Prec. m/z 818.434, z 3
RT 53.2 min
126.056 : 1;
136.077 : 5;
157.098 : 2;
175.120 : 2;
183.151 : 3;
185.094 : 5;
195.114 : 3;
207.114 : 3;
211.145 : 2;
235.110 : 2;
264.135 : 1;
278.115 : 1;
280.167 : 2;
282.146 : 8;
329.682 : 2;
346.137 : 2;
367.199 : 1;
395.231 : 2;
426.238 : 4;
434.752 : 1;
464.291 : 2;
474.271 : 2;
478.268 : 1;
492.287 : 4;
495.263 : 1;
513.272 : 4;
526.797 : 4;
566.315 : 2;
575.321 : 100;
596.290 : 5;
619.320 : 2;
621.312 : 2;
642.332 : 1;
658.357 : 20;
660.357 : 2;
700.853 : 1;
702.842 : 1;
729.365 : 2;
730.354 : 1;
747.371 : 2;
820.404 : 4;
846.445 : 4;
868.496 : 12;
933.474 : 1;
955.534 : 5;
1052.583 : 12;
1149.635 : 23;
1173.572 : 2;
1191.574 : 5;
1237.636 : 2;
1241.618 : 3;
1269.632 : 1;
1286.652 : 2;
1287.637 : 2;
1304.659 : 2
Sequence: SPSLQSFVSSNGLPPSPIPSPTTR
Est. probability: 99%
Close rivals: n/a
Chemical formula: C108H173N29O36; Calculated mass: 2452.2598 Da; Intensity explained: 87%; Protein match: PPP2R1A-PPP2R2A-interacting phosphatase regulator 1 (PABIR1, Q96E09); Location: 158-181; Species: Homo sapiens
Peak assignments: 575.32 [y11(2+)], 1149.64 [y11], 658.36 [y6], 868.50 [y8], 1052.58 [y10], 282.15 [PPS internal], 955.53 [y9], 1191.57 [b12], 185.09 [b2], 426.24 [y8-17(2+)], 513.27 [b5], 526.80 [y10(2+)], 846.45 [b8], 492.29 [PPSPI internal], 183.15 [LP-28 internal], 195.11 [PP internal], 207.11 [SF-28 internal], 235.11 [SF internal], 1287.64 [b13-17], 566.32 [y11-18(2+)], 474.27 [y4], 1304.66 [b13], 157.10 [a2], 1286.65 [b13-18], 1173.57 [b12-18], 175.12 [y1], 346.14 [SSNG internal], 329.68 [y6(2+)], 747.37 [b7], 395.23 [LPPS internal], 729.37 [b7-18], 211.15 [LP internal], 434.75 [y8(2+)], 264.14 [PPS-18 internal], 478.27 [y9(2+)], 933.47 [b9], 367.20 [b4-18], 495.26 [b5-18]

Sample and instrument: The sample was prepared from Homo sapiens. For these spectra the fragmentation method was HCD.